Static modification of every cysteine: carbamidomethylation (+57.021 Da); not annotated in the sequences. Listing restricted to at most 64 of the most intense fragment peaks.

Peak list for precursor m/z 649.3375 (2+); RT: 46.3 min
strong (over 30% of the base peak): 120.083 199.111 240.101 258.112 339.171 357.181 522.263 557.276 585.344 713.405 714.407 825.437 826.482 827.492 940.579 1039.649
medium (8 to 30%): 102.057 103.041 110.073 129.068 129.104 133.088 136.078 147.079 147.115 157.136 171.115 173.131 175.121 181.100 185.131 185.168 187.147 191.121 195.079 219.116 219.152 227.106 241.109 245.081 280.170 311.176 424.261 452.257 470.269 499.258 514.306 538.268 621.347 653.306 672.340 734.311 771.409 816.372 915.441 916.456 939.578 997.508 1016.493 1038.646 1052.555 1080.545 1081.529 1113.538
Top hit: IAPTVYMPYDK [0.99]
PTMs: none | Chemical formula: C61H92N12O17S | Theoretical neutral mass: 1296.6424 Da | Share of listed intensity explained: 16% | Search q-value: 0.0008 | Precursor neutral mass: 1296.660 Da | Stretches of unproven order: I1-A2, P8-D10
Annotated peaks: [(557.276, "y9(2+)"), (522.263, "y4"), (816.372, "y6"), (915.441, "y7"), (1016.493, "y8"), (157.136, "a2"), (653.306, "y5"), (136.078, "Y immonium"), (1113.538, "y9"), (185.131, "b2"), (129.104, "y1-H2O"), (147.115, "y1")]
Another precursor seems to contribute: EQVIIQAPLER (2+), giving y1 175.121, b2 258.112, b3 357.181, b4 470.269, y4 514.306, y5 585.344, y6 713.405, y8 939.578, y9 1038.646

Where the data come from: Proteolysis was carried out with trypsin. How were the spectra acquired? On Q Exactive HF-X, using HCD.